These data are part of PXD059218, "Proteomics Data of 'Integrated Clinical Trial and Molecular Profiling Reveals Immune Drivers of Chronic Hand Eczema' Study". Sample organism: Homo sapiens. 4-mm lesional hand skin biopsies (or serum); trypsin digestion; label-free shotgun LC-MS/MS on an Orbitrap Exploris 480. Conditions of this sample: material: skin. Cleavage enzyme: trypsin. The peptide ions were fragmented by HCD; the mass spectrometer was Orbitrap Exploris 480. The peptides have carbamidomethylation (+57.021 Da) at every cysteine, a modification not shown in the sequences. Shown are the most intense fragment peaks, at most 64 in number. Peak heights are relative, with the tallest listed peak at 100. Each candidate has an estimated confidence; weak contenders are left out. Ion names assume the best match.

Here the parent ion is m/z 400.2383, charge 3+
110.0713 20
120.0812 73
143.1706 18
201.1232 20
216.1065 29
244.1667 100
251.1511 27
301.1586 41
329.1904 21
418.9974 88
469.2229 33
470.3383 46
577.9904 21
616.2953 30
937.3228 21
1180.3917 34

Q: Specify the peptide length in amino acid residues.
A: Length: 10 residues.

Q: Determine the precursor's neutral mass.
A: 1197.693 Da, from (m/z − 1.00728) × 3.

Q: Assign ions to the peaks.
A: 244.1667 is y(2)+; 470.3383 is y(4)+; 251.1511 is b(2)+; 469.2229 is b(4)+; 616.2953 is b(5)+; 201.1232 is int. LS; 110.0713 is Imm-H; 120.0812 is Imm-F

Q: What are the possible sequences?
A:
1. HLSMFILLPK	confident, 99%

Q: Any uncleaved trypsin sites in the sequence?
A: It has none.

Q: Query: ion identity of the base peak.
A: m/z 244.1667 is due to y(2)+, that is, the last 2 residues (PK), charge 1+.